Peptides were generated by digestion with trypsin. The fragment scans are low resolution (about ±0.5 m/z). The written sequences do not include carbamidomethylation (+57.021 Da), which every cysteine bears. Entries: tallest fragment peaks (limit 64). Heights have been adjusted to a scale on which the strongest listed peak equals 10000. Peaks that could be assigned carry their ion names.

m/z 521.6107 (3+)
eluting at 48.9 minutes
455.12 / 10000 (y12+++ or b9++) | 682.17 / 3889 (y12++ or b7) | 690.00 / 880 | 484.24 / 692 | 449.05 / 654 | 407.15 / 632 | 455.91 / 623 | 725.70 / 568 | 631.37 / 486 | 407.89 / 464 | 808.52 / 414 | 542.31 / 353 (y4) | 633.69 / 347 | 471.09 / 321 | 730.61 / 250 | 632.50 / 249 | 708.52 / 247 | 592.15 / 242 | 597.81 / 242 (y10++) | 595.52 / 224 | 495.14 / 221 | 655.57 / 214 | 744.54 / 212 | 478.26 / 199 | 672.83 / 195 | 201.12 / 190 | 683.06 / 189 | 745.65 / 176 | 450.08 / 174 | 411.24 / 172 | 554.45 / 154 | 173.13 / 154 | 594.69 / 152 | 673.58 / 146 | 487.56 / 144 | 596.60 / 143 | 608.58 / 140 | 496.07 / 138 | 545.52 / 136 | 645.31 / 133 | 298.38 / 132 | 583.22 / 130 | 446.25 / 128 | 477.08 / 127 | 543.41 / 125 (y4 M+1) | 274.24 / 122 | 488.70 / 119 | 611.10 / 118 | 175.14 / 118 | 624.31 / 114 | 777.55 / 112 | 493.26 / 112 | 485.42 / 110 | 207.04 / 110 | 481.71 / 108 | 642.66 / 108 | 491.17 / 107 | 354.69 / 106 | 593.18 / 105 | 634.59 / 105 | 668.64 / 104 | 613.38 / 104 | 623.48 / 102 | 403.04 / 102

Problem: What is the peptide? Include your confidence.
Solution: LSPASPELILDHDR
Estimated probability: 99%

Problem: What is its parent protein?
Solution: Coiled-coil domain-containing protein 91 (Ccdc91, Q6AY97, Rattus norvegicus), residues 42 to 55 (other genes whose proteins hold it: 1).

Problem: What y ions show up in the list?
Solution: y4 and y10.